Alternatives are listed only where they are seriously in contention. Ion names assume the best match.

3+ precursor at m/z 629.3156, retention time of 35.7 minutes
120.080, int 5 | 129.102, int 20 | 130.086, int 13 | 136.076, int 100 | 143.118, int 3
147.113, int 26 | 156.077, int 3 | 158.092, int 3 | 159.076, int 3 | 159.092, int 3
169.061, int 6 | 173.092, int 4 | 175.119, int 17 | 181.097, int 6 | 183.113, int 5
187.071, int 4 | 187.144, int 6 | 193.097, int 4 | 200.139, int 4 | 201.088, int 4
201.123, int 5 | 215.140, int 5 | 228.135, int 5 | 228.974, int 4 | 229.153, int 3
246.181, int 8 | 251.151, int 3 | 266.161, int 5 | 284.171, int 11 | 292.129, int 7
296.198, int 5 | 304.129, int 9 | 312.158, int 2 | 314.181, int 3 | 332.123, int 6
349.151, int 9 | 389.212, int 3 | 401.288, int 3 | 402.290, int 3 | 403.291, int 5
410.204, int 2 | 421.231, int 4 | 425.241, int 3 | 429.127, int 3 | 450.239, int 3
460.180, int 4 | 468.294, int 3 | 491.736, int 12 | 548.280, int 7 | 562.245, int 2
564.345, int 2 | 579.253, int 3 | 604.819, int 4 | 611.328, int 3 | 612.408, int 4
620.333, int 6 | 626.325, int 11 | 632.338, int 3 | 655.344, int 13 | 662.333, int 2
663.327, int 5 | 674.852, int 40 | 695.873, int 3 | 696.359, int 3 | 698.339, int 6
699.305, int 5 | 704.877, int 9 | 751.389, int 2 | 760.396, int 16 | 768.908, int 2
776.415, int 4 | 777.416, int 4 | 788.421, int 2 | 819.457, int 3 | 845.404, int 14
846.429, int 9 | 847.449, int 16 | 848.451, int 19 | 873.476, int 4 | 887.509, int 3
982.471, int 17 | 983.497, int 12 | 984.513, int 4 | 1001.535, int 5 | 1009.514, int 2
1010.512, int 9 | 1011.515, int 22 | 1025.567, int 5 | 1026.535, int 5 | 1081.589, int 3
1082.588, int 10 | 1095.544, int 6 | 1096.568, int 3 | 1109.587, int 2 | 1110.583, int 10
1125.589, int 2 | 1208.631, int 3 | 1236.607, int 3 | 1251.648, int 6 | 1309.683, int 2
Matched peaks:
136.08  immonium Y
147.11  y1
129.10  y1-H2O
982.47  y7
760.40  y12-NH3^2
845.40  y6
655.34  y10^2
130.09  y1-NH3
491.74  y7^2
284.17  y2
704.88  y11^2
349.15  int GYQ
292.13  int YQ
548.28  y8^2
332.12  b3-H2O
169.06  b2-H2O
698.34  y5
1095.54  y8
187.14  int TL-CO
266.16  y2-H2O
183.11  int VT-H2O
201.12  int VT
120.08  immonium F
215.14  int TL
228.14  int QV
460.18  b4-H2O
187.07  b2
604.82  y9^2
200.14  int QV-CO
421.23  y3
696.36  y11-NH3^2
251.15  int LH
159.08  a2
695.87  y11-H2O^2
1208.63  y9
768.91  y12^2
562.25  int HFNY
1309.68  y10
Sequence: EGYQVTLLHFNYHHK - 0.99
Elemental formula: C88H124N24O23 | Theoretical neutral mass: 1884.9271 Da | Mass error: -1.1 ppm | Share of listed intensity explained: 51% | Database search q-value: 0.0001 | Neutral mass: 1884.925 Da

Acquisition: Recorded for this sample: organism: Metallosphaera javensis; material: whole cells; treatment: none (host monoculture). Proteins were subjected to digestion with trypsin. The spectra come from Orbitrap Exploris 480, and fragmentation was by HCD.